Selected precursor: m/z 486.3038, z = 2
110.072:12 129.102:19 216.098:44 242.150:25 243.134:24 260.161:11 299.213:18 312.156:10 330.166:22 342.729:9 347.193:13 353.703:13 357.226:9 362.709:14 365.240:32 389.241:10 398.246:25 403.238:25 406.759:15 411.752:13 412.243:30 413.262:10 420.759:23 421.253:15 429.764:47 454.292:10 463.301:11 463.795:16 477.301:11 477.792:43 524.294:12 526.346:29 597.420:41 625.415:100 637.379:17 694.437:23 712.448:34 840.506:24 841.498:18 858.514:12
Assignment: RQKLVSQI
Certainty: possible
Also possible: KRQLVSQL (possible)
Different peptides fit this precursor.
Neutral mass: 970.593 Da
Marked peaks (first sequence): 216.098 internal SQ; 242.150 y2-H2O; 243.134 y2-NH3; 260.161 y2; 330.166 y3-NH3; 347.193 y3; 411.752 b7-H2O^2+; 412.243 b7-NH3^2+; 413.262 b3; 420.759 b7^2+; 477.301 precursor-H2O^2+; 477.792 precursor-NH3^2+; 526.346 b4; 597.420 a5; 625.415 b5; 694.437 b6-H2O; 712.448 b6; 840.506 b7

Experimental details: The sample is from Homo sapiens. Experimental condition: extract: HLA-I bound peptides (immunoprecipitation). The spectra come from peptides that were not subjected to protease digestion. Instrument: Orbitrap Fusion Lumos (fragmentation by HCD).